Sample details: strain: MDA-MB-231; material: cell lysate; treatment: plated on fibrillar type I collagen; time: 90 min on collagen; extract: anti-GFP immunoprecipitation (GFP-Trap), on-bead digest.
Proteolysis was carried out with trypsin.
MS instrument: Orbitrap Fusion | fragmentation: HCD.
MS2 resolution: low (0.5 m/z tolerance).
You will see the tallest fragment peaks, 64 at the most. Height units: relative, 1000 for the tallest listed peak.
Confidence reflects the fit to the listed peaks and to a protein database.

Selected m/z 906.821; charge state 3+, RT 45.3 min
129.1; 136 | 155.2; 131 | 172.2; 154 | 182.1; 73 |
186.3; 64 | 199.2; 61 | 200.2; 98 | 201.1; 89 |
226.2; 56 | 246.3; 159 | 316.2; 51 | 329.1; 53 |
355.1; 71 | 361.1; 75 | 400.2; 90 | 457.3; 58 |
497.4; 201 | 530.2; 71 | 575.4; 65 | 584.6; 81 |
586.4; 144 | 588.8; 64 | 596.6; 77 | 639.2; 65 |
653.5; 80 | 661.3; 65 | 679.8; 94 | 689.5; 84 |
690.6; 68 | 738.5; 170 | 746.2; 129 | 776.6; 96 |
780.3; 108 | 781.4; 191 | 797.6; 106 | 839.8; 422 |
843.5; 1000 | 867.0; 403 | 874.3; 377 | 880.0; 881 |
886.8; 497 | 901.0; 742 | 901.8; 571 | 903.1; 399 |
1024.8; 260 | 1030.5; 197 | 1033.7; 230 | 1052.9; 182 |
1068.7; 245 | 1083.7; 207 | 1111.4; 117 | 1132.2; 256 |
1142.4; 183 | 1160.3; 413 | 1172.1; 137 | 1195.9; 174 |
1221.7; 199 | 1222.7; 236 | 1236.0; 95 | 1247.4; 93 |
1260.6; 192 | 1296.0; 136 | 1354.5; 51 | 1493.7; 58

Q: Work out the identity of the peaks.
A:
129.1 y1-H2O
172.2 a2
182.1 b2-H2O
200.2 b2
226.2 y2-H2O
329.1 b3
400.2 y3 or b4
457.3 b5
497.4 y4
584.6 y5
588.8 y10^2
653.5 b7
689.5 y19^3
738.5 y13-H2O^2
780.3 y7-NH3
797.6 y7
901.0 precursor-H2O^3
1024.8 y19-H2O^2
1033.7 y19^2
1111.4 b22^2
1160.3 y22^2 or b23^2
1195.9 y23^2
1260.6 y11-NH3 or y24^2
1296.0 y25^2
1493.7 y13

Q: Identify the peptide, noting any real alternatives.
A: KAEAGPVTLGTTVDTTHLENVSPRPK - 99%

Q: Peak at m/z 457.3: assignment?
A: Identity of m/z 457.3: b5 - the first 5 residues (KAEAG), charge 1+.

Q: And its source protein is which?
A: Actin filament-associated protein 1-like 2 (AFAP1L2, Q8N4X5), residues 746 to 771.